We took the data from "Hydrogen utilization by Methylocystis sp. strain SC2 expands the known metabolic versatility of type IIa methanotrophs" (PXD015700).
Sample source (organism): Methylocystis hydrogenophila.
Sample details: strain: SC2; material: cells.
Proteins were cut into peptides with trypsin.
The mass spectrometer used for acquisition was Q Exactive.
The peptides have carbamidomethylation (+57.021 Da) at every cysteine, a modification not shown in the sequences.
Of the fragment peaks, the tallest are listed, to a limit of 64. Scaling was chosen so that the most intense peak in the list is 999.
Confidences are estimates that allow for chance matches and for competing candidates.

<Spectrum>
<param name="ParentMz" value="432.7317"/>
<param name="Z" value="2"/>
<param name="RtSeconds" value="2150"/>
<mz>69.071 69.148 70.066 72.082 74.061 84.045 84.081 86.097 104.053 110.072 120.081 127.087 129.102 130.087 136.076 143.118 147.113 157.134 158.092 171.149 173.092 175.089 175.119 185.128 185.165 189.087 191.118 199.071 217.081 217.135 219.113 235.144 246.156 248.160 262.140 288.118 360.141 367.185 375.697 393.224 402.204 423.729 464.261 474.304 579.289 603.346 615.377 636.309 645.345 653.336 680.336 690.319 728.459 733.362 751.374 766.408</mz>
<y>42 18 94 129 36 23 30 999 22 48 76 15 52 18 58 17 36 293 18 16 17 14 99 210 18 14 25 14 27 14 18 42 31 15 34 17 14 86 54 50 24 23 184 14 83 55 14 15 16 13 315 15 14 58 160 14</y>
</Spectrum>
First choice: IATDAFAR
Reliability: secure, 99%
Alternative assignments: none
Calculated monoisotopic mass: 863.4501 Da | Precursor mass error: -1.5 ppm | Explained intensity: 74%
Identified fragments: {"immonium T": 74.061, "immonium L/I": 86.097, "immonium F": 120.081, "a(2)": 157.134, "y(1)-NH3": 158.092, "internal AT": 173.092, "y(1)": 175.119, "b(2)": 185.128, "internal TD-CO": 189.087, "internal AF-CO": 191.118, "internal TD-H2O": 199.071, "internal TD": 217.081, "internal AF": 219.113, "y(2)": 246.156, "internal ATD": 288.118, "y(7)-H2O++": 367.185, "y(3)": 393.224, "prec-H2O++": 423.729, "y(4)": 464.261, "y(5)": 579.289, "y(6)": 680.336, "y(7)-H2O": 733.362, "y(7)": 751.374}